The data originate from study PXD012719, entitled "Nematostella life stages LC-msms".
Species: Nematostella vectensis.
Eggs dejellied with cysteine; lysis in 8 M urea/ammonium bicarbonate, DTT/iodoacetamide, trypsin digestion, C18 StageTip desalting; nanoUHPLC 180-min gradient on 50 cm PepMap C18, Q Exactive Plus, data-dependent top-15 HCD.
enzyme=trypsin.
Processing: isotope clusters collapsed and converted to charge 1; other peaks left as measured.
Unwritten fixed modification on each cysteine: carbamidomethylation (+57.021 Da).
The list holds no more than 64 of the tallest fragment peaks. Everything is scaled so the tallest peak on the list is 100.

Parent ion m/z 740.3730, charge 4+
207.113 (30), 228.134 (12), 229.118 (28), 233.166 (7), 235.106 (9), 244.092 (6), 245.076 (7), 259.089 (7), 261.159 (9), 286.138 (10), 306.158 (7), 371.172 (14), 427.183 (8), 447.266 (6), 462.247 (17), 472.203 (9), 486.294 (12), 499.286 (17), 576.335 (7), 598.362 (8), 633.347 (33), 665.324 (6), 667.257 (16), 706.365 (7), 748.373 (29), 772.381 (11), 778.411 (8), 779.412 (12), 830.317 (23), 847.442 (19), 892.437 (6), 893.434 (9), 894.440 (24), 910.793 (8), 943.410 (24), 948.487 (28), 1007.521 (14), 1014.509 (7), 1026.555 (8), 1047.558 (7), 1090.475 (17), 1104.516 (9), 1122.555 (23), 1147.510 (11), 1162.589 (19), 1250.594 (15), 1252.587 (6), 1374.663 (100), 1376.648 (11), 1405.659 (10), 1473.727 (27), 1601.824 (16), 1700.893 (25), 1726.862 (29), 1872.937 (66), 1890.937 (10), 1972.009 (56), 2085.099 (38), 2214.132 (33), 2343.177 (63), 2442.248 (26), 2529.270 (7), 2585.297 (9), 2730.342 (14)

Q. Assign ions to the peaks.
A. 447.266 y4, 633.347 y5 +W, 748.373 y6 +D, 847.442 y7 +V, 948.487 y8 +T, 1047.558 y9 +V, 1162.589 y10 +D, 1374.663 y12 +PD, 1473.727 y13 +V, 1601.824 y14 +K, 1700.893 y15 +V, 1872.937 y17 +GD, 1972.009 y18 +V, 2085.099 y19 +I, 2214.132 y20 +E, 2343.177 y21 +E, 2442.248 y22 +V, 2529.270 y23 +S, 2730.342 y26 +GSG, 910.793 y26+++, 229.118 b2 +LD, 286.138 b3 +G, 259.089 internal EE, 427.183 internal VPDD

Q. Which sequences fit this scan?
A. LDGSGSVEEIVGDVKVPDDVTVDWSGRK [99%]

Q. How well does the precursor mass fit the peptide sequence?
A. Since the calculated m/z is 740.3727, the error works out to +0.4 ppm.

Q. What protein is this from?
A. EGF-like domain-containing protein (NEMVEDRAFT_v1g60176, A7RXU8), residues 465 to 492.

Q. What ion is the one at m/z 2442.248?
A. m/z 2442.248 is due to y22, that is, the last 22 residues (VEEIVGDVKVPDDVTVDWSGRK), charge 1+.